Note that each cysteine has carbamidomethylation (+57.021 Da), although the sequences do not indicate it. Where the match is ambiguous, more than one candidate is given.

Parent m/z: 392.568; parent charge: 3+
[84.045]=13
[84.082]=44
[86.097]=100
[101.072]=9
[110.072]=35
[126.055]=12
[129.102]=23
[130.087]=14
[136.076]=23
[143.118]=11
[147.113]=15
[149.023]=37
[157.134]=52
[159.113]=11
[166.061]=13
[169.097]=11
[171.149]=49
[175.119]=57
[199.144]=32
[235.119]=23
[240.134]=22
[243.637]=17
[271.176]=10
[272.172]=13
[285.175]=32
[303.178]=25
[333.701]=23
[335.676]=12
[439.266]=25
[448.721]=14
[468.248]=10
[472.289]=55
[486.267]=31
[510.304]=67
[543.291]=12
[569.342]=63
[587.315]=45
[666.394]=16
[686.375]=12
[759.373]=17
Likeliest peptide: KAAPAAPPPVTR, probability 99%
Modified residues: none
Monoisotopic mass: 1174.6822 Da
Bonds covered: 6 of 11
Taxon: Myxococcus xanthus
Precursor neutral mass: 1174.682 Da
Residues whose order the peaks leave open: K1-A3, P4-A5, P9-T11
What each peak is:
[84.045]=13 (?)
[84.082]=44 (immonium K-NH3)
[86.097]=100 (?)
[101.072]=9 (?)
[110.072]=35 (?)
[126.055]=12 (?)
[129.102]=23 (?)
[130.087]=14 (?)
[136.076]=23 (?)
[143.118]=11 (?)
[147.113]=15 (?)
[149.023]=37 (?)
[157.134]=52 (?)
[159.113]=11 (?)
[166.061]=13 (?)
[169.097]=11 (?)
[171.149]=49 (?)
[175.119]=57 (y1)
[199.144]=32 (?)
[235.119]=23 (?)
[240.134]=22 (int(AAP))
[243.637]=17 (?)
[271.176]=10 (b3)
[272.172]=13 (?)
[285.175]=32 (y5²⁺)
[303.178]=25 (?)
[333.701]=23 (y6²⁺)
[335.676]=12 (?)
[439.266]=25 (b5)
[448.721]=14 (?)
[468.248]=10 (?)
[472.289]=55 (y4)
[486.267]=31 (?)
[510.304]=67 (b6)
[543.291]=12 (?)
[569.342]=63 (y5)
[587.315]=45 (?)
[666.394]=16 (y6)
[686.375]=12 (?)
[759.373]=17 (?)

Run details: Taxon: Myxococcus xanthus DK 1622. Sample details: strain: DK1622 derivative. The proteins had been digested by trypsin. The instrument was Q Exactive.